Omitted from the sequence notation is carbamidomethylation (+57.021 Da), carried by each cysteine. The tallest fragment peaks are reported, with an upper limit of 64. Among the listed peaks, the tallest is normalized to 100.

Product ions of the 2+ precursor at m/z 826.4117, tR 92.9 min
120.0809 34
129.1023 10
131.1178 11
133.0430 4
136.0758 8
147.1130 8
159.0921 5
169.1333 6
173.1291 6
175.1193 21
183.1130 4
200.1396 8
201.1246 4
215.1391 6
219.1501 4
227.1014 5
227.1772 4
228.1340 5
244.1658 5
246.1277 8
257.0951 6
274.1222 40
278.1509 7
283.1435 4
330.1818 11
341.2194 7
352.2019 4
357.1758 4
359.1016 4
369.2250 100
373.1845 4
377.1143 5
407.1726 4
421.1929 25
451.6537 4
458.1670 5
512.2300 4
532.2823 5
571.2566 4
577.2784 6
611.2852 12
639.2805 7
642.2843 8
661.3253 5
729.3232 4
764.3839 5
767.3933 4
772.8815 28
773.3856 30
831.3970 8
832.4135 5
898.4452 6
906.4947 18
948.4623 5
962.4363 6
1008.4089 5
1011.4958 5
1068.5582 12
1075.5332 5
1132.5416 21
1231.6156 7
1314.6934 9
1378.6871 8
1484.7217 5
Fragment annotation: {"y1 +R": 175.1193, "y3 +PP": 369.2250, "y7": 831.3970, "y8 +M": 962.4363, "y9 +L": 1075.5332, "y10 +G": 1132.5416, "y11 +V": 1231.6156, "y12 +F": 1378.6871, "b2 +LC": 274.1222, "b3 +F": 421.1929, "b5 +VG": 577.2784, "y3-17": 352.2019, "y8-64": 898.4452, "y10-64": 1068.5582, "y12-64": 1314.6934, "a2": 246.1277, "int CFV": 407.1726, "immonium F": 120.0809, "immonium C(cam)": 133.0430}
Match: LCFVGLMSM[Oxidation]IDPPR - probable, 95%; LCFVGLM[Oxidation]SMIDPPR - outside chance, 5%
The site of the modification is ambiguous.
Chemical formula: C72H118N18O20S3
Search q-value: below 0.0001
Order not fixed by the main ion series: L1-C2, S8-D11

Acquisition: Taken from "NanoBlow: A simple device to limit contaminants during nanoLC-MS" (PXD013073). The sample was prepared from Mus musculus. Whole mouse brain lysed in SDC, reduced/alkylated, trypsin digested, HLB-SPE cleanup; Easy-nLC 1000 with 7 cm C18-AQ column, 12 or 120 min gradients, Q Exactive positive mode, top-15 DDA HCD. Conditions of this sample: material: brain tryptic digest; dose: 100 ng peptide injected. The proteins underwent trypsin digestion. Instrument and fragmentation method: Q Exactive, HCD.